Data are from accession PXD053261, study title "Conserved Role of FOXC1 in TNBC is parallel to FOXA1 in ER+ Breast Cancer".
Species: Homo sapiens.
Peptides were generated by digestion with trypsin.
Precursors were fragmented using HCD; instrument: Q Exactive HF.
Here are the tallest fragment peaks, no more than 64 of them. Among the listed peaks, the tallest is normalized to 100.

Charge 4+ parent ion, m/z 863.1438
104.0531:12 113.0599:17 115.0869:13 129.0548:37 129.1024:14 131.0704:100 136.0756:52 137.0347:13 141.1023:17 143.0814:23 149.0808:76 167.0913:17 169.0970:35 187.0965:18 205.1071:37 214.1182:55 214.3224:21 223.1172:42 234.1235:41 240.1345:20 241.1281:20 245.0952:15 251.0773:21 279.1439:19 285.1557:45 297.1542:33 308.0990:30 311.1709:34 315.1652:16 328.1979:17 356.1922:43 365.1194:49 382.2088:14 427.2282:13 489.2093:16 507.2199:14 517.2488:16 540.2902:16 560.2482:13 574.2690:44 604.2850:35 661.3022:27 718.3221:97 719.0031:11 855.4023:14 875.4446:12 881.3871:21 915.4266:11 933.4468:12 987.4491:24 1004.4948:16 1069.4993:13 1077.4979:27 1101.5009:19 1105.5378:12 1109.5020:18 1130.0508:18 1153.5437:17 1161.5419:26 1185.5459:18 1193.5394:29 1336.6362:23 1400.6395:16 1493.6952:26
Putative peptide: AAAAAAGGGYTAMPAPM[+15.9949]SVYSHPAHAEQYPGGM[+15.9949]AR (0.50); alternatively AAAAAAGGGYTAM[+15.9949]PAPMSVYSHPAHAEQYPGGM[+15.9949]AR (0.35)
Positional isomers that this scan does not fully resolve.
Organism: Homo sapiens
Marked peaks (top candidate): y6 = 604.2850, y13 = 1400.6395, y18^2 = 987.4491, y22^2 = 1193.5394, b2 = 143.0814, b3 = 214.1182, b4 = 285.1557, b5 = 356.1922, b6 = 427.2282, b12 = 933.4468, b14 = 1161.5419, b24^2 = 1109.5020, y6-64 = 540.2902, y13-64 = 1336.6362, b12-18 = 915.4266, a2 = 115.0869, a5 = 328.1979, Imm-M = 104.0531, Imm-Y = 136.0756